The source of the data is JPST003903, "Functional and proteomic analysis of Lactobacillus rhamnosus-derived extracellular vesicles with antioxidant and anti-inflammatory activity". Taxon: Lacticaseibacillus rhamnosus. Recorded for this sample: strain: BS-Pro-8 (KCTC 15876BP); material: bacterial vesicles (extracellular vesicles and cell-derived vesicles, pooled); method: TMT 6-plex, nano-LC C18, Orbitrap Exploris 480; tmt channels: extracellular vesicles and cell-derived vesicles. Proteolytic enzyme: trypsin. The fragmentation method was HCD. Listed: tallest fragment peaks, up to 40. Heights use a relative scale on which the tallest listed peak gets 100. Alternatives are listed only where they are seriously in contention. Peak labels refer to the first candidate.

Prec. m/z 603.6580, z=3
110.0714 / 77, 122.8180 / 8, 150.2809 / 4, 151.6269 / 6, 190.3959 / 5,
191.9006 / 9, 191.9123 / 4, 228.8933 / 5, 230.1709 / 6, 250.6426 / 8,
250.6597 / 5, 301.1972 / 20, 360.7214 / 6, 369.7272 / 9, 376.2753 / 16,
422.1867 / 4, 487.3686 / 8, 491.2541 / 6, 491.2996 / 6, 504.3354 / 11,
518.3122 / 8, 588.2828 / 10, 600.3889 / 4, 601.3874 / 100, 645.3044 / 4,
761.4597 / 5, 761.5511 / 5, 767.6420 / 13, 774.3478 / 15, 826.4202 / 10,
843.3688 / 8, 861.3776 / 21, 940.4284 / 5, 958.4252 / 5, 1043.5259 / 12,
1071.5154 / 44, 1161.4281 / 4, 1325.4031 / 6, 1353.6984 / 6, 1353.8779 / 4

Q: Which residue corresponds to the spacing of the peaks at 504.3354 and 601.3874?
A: The observed gap, 97.0520, agrees with the residue mass of proline (P), 97.0528.

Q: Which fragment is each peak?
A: 110.0714 is imm. H, 230.1709 is tag ion, 301.1972 is y3^2, 369.7272 is y4^2, 376.2753 is y1, 504.3354 is y2, 518.3122 is y7^2, 588.2828 is b3, 601.3874 is y3, 645.3044 is b4, 774.3478 is b5, 843.3688 is b6-H2O, 861.3776 is b6, 940.4284 is b7-H2O, 958.4252 is b7, 1043.5259 is a8, 1071.5154 is b8

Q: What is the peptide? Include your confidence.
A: (+229.16)-NEDGESPLHPQK(+229.16), probability 99%

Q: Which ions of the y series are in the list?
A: y1, y2, y3, y4 and y7.

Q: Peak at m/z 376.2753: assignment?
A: The ion observed at m/z 376.2753 is y1. It represents the last residue (K), charge 1+.